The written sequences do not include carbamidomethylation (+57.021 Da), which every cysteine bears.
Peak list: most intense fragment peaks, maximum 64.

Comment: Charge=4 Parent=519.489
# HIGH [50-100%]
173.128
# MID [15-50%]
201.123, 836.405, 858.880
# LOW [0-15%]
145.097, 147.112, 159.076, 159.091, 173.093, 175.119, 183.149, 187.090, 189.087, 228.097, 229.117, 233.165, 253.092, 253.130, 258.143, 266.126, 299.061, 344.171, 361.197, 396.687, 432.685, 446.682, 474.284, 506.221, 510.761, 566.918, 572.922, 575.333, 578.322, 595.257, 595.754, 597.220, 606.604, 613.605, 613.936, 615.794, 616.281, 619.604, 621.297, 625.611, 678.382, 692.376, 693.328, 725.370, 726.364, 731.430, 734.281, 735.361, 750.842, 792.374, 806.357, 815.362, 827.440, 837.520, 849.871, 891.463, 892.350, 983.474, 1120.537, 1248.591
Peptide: SLGTSEDHQHFTCTIWR
Posterior probability: 99%
Modifications: only the fixed ones; Theoretical neutral mass: 2073.9327 Da; From protein: Myeloid-derived growth factor (MYDGF, Q969H8); Taxon: Homo sapiens; Measured neutral mass: 2073.927 Da; Order not shown by the fragments: S1-L2
Peak labels: 175.119 -> y1; 361.197 -> y2; 474.284 -> y3; 575.333 -> y4; 735.361 -> y5; 836.405 -> y6; 983.474 -> y7; 1120.537 -> y8; 1248.591 -> y9; 693.328 -> y10 2+; 750.842 -> y11 2+; 815.362 -> y12 2+; 858.880 -> y13 2+; 572.922 -> y13 3+; 606.604 -> y14 3+; 625.611 -> y15 3+; 201.123 -> b2; 258.143 -> b3; 344.171 -> y2-NH3; 615.794 -> y9-H2O 2+; 616.281 -> y9-NH3 2+; 806.357 -> y12-H2O 2+; 849.871 -> y13-H2O 2+; 173.128 -> a2; 159.076 -> internal GT; 189.087 -> internal TS; 253.092 -> internal DH; 266.126 -> internal HQ; 159.091 -> imm. W

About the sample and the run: Sample species: Homo sapiens. Sample details: strain: HCA2-hTert; material: primary fibroblasts; genotype: ATG7 knockout; treatment: heavy SILAC labeling (13C6 Arg, 13C6 Lys); time: 2 days of labeling; medium: SILAC MEM with 15% dialyzed FBS; setting: confluent quiescent culture. Fragmentation used: HCD.